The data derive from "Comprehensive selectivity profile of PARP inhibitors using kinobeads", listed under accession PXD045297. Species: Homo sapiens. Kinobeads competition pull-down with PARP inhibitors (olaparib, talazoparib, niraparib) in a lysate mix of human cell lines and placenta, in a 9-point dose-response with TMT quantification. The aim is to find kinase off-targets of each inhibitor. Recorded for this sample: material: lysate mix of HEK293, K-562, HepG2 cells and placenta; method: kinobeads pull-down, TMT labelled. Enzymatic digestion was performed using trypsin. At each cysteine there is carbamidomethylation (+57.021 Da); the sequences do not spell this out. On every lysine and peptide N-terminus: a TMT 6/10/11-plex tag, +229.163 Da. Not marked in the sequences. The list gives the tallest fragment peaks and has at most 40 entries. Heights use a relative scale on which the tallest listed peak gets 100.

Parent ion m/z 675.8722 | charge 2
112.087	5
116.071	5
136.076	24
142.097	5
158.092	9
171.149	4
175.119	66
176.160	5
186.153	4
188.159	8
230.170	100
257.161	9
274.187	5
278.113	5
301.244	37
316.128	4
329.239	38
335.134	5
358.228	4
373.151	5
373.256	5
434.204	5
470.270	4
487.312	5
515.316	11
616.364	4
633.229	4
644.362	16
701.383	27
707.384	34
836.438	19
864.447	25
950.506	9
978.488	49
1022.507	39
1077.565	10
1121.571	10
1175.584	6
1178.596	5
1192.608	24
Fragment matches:
175.119	y1
274.187	y2
373.256	y3
707.384	y6
1022.507	y8
329.239	b1
515.316	b2
644.362	b3
701.383	b4
864.447	b5
978.488	b6
1077.565	b7
158.092	y1-NH3
257.161	y2-NH3
470.270	y4-NH3
301.244	a1
616.364	a3
278.113	internal YN
316.128	internal WE
335.134	internal GYN
373.151	internal WEG
434.204	internal GYNV
112.087	imm(R-NH3)
136.076	imm(Y)
230.170	intact tag
Sequences that fit:
#1 VWEGYNVVR, very strong
PTMs: only the fixed ones; Elemental formula: C60[13C]4H96N15[15N]O16; Theoretical neutral mass: 1349.7295 Da; Mass error: +0.3 ppm; Backbone bonds with an ion: 8 of 8; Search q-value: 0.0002; Source protein: Nucleoside diphosphate kinase, mitochondrial (NME4, O00746); Taxon: Homo sapiens; Observed mass: 1349.730 Da; Order not shown by the fragments: none